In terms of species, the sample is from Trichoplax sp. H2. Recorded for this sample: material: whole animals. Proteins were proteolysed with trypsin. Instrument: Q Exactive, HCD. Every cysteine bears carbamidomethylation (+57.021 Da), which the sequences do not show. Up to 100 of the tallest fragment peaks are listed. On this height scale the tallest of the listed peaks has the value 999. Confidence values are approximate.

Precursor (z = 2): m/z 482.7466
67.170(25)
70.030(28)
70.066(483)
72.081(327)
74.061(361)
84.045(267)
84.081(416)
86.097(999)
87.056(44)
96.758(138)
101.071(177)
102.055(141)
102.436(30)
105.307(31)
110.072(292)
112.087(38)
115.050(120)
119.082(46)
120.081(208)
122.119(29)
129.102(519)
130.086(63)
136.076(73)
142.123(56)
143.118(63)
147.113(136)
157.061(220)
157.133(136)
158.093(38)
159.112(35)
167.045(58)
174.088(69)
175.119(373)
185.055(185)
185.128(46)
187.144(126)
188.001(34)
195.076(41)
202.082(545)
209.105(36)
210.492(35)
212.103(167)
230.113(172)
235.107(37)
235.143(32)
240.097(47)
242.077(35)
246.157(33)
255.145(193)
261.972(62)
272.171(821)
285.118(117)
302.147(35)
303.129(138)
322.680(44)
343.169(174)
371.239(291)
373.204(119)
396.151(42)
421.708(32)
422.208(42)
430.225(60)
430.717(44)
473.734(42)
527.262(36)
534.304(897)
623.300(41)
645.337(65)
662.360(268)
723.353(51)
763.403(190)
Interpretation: SNTQYVPR [confident]
Mods: none; Theoretical neutral mass: 963.4774 Da; Mass error: +1.3 ppm; Cleavages seen: 6 of 7; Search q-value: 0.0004
Peak annotations:
| m/z | ion |
|---|---|
| 70.066 | imm P |
| 72.081 | imm V |
| 74.061 | imm T |
| 84.045 | imm Q-NH3 |
| 87.056 | imm N |
| 101.071 | imm Q |
| 112.087 | imm R-NH3 |
| 136.076 | imm Y |
| 158.093 | y_1-NH3 |
| 174.088 | a_2 |
| 175.119 | y_1 |
| 185.055 | b_2-NH3 |
| 202.082 | b_2 |
| 212.103 | int. TQ-H2O |
| 230.113 | int. TQ |
| 255.145 | y_2-NH3 |
| 272.171 | y_2 |
| 285.118 | b_3-H2O |
| 303.129 | b_3 |
| 371.239 | y_3 |
| 373.204 | y_6-H2O++ |
| 430.225 | y_7-H2O++ |
| 430.717 | y_7-NH3++ |
| 473.734 | precursor-H2O++ |
| 534.304 | y_4 |
| 645.337 | y_5-NH3 |
| 662.360 | y_5 |
| 763.403 | y_6 |